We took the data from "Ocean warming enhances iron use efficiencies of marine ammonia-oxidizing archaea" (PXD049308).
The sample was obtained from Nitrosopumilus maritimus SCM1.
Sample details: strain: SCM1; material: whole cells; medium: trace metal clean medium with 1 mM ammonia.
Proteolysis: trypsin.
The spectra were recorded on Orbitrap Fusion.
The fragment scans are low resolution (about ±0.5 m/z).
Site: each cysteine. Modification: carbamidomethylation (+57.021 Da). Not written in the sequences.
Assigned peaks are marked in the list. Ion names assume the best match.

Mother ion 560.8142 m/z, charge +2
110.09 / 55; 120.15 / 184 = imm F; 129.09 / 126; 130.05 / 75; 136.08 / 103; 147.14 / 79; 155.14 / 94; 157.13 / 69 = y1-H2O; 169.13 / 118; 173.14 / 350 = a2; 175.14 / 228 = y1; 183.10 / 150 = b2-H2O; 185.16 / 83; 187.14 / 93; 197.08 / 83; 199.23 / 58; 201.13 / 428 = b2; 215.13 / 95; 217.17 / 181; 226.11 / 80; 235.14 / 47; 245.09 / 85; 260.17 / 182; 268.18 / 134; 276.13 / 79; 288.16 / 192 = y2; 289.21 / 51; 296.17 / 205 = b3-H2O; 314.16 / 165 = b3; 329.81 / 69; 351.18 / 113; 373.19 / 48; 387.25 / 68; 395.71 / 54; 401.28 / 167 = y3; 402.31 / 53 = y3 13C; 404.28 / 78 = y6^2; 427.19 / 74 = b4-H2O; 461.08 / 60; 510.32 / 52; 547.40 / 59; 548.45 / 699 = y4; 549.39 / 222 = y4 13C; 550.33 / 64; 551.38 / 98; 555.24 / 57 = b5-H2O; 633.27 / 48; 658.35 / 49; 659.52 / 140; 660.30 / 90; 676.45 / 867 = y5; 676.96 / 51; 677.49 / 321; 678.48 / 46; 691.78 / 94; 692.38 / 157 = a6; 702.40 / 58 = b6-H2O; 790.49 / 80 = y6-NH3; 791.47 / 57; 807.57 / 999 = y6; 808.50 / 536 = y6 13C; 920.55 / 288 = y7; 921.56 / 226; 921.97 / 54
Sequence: EAIMQFLLR (secure, 99%)
Mods: none
Molecular formula: C51H85N13O13S
Theoretical neutral mass: 1119.6111 Da
Matched intensity: 63%
Bond coverage: 7 of 8
Protein: DUF1059 domain-containing protein (Nmar_0266, A9A334)
Position in protein: 43-51
Precursor neutral mass: 1119.614 Da
Order not fixed by the main ion series: E1-A2